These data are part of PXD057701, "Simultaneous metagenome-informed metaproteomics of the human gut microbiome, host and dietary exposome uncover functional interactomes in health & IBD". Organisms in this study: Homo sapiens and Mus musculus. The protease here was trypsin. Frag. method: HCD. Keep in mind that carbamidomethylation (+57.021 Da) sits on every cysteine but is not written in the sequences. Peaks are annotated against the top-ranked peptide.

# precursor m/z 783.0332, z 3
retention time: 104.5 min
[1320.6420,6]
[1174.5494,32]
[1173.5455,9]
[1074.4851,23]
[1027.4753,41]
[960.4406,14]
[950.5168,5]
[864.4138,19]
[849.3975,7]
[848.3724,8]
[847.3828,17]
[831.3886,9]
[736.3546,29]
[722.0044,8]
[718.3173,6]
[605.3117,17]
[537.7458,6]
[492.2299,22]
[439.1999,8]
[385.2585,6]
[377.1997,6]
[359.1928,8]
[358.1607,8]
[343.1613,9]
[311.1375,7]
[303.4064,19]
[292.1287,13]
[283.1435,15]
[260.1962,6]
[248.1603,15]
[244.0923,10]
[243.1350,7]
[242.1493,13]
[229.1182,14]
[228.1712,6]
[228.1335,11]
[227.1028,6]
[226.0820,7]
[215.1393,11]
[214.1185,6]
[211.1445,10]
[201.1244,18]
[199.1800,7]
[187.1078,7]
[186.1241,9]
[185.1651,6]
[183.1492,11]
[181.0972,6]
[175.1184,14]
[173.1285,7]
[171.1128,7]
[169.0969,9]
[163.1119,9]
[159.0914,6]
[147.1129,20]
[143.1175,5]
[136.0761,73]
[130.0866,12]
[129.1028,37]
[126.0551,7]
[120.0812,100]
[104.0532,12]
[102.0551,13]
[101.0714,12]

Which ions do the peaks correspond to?
| m/z | ion |
|---|---|
| 147.1129 | y1 +K |
| 248.1603 | y2 +T |
| 377.1997 | y3 +E |
| 492.2299 | y4 +D |
| 605.3117 | y5 +I |
| 736.3546 | y6 +M |
| 864.4138 | y7 +Q |
| 1027.4753 | y8 +Y |
| 1174.5494 | y9 +F |
| 228.1712 | b2 +VK |
| 718.3173 | b6 |
| 831.3886 | b7 +L |
| 960.4406 | b8 +E |
| 1074.4851 | b9 +N |
| 537.7458 | b9^2+ |
| 1173.5455 | b10 +V |
| 129.1028 | y1-H2O |
| 130.0866 | y1-NH3 |
| 359.1928 | y3-H2O |
| 847.3828 | y7-NH3 |
| 211.1445 | b2-NH3 |
| 186.1241 | int. NV-CO |
| 201.1244 | int. DL-CO |
| 214.1185 | int. NV |
| 215.1393 | int. LE-CO |
| 226.0820 | int. EN-H2O |
| 229.1182 | int. DL |
| 243.1350 | int. LE |
| 244.0923 | int. EN |
| 283.1435 | int. FY-CO |
| 292.1287 | int. YQ |
| 311.1375 | int. FY |
| 343.1613 | int. ENV |
| 358.1607 | int. EDL |
| 439.1999 | int. FYQ |
| 101.0714 | Q immonium |
| 102.0551 | E immonium |
| 104.0532 | M immonium |
| 120.0812 | F immonium |
| 136.0761 | Y immonium |

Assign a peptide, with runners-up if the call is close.
- VKDMEDLENVFYQMIDETK: very high

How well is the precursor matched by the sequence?
That is an error of +0.8 ppm, since the calculated m/z is 783.0326.

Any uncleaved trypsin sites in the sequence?
The chain stayed uncut after K2, which makes 1.

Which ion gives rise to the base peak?
The ion observed at m/z 120.0812 is F immonium. It represents the immonium ion of phenylalanine.